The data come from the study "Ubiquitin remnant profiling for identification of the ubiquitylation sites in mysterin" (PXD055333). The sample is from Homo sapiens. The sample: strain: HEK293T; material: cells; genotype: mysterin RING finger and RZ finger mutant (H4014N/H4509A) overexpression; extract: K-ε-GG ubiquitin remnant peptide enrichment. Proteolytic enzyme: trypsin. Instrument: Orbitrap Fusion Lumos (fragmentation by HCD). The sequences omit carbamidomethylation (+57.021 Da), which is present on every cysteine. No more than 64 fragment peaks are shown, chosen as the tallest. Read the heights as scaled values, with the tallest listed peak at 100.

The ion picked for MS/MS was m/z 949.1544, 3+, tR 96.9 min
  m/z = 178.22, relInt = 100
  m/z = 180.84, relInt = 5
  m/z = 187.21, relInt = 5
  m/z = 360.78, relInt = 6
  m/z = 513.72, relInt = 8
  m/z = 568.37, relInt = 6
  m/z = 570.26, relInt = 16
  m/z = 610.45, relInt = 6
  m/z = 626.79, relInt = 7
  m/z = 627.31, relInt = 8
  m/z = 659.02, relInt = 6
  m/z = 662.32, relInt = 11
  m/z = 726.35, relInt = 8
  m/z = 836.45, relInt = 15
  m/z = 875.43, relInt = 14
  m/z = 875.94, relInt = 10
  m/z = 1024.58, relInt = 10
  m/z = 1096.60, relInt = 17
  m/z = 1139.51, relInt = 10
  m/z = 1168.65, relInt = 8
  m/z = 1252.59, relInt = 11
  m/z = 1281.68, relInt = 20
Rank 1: WFHEHSAMLLAQLNAFLSK(+114.04)SSVSK, probability 90%
Chemical formula: C129H197N35O36S
Monoisotopic mass: 2844.4381 Da
Precursor error: +1.1 ppm
Bond coverage: 8 of 23
Species: Homo sapiens
Residues whose order the peaks leave open: W1-M8, N14-A15, F16-L17, S18-K24
Fragment annotation:
* 1281.68 = y11
* 1096.60 = y9
* 570.26 = b9++
* 836.45 = y7
* 875.43 = b15++
* 1252.59 = b10
* 662.32 = b11++
* 1139.51 = b9
* 513.72 = b8++
* 726.35 = b12++
* 626.79 = b10++